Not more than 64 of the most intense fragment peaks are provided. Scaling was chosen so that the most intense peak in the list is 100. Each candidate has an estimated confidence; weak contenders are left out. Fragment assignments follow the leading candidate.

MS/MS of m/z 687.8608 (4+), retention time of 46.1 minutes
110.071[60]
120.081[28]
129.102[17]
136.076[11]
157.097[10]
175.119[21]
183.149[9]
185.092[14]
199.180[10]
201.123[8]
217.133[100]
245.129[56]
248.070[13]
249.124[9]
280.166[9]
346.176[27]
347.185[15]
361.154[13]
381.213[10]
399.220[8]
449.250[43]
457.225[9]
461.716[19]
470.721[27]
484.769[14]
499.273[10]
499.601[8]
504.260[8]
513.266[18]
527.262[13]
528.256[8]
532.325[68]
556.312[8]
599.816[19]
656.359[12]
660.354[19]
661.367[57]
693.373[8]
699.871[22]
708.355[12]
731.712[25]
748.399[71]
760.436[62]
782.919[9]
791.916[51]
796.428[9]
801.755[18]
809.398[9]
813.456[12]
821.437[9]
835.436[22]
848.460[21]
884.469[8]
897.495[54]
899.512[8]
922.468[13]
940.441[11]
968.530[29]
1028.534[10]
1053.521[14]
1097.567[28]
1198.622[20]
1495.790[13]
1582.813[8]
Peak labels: imm(H) 110.071 | imm(F) 120.081 | SP-28 internal 157.097 | y1 175.119 | SP internal 185.092 | IS internal 201.123 | a2 217.133 | b2 245.129 | SC[Carbamidomethyl] internal 248.070 | FT internal 249.124 | b3 346.176 | b6^2 347.185 | SC[Carbamidomethyl]I internal 361.154 | y7^2 449.250 | b8-18^2 461.716 | b8^2 470.721 | y8^2 484.769 | y13^3 499.273 | b9^2 527.262 | y4 532.325 | b5 556.312 | y10^2 599.816 | y11^2 656.359 | y5 661.367 | b6 693.373 | y12^2 699.871 | PIHSC[Carbamidomethyl]I internal 708.355 | y19^3 731.712 | y13^2 748.399 | y6 760.436 | y14^2 791.916 | y21^3 801.755 | y22^3 835.436 | y15^2 848.460 | y23^3 884.469 | y7 897.495 | b8 940.441 | y8 968.530 | y18^2 1028.534 | b9 1053.521 | y9 1097.567 | y10 1198.622 | y13 1495.790 | y14 1582.813
Putative IDs:
1) PFTPIHSC[Carbamidomethyl]IISPSLTEAHVEPLFR 99%
Modifications: carbamidomethylation on C8; Intensity explained: 85%; Backbone bonds with an ion: 19 of 23

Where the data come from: The sample: run type: standard. Fragmentation by HCD. The sample consists of synthetic peptides.